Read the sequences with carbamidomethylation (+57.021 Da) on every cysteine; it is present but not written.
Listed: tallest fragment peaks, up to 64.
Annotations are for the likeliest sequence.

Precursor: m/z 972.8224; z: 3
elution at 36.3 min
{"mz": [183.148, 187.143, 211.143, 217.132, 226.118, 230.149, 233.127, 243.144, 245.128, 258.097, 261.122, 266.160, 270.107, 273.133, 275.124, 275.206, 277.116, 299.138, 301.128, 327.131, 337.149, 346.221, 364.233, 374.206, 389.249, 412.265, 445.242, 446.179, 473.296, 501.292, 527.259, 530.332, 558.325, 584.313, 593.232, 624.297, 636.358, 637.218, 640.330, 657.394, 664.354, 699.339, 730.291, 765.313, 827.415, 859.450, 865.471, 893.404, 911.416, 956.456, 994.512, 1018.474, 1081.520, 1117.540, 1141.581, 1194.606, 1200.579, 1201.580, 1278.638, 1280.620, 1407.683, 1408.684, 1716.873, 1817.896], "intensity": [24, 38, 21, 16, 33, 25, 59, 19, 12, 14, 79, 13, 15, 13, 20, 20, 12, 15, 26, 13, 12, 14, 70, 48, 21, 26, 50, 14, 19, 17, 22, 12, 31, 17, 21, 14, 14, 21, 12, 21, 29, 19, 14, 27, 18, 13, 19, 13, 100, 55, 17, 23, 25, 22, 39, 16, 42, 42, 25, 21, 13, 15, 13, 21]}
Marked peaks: y2 275.21; y3 389.25; y7 865.47; y8 994.51; y9 1141.58; y10 1278.64; y11 1407.68; y14 1716.87; b3 364.23; b4 501.29; b5 664.35; b6 827.42; b7 956.46; b8++ 527.26; b9 1200.58; y6-NH3++ 374.21; b3-H2O 346.22; b18-H2O++ 1117.54; a4 473.30; a5 636.36; int. HYYE 593.23; b9 isotope 1201.58; y11 isotope 1408.68
First choice: ILHHYYEPFPIVEHFETVFENKK
Match probability: 0.99
Molecular formula: C141H198N32O36; Precursor error: -6.6 ppm; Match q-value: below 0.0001; Stretches of unproven order: I1-H3, P10-V12, T17-E20

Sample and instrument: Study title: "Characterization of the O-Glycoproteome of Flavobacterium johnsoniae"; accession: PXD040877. The sample was prepared from Flavobacterium johnsoniae UW101. Sample conditions: strain: UW101; material: soluble fraction; extract: SDS-PAGE gel bands, trypsin digest. Digestion: trypsin. Measured on Orbitrap Fusion Lumos.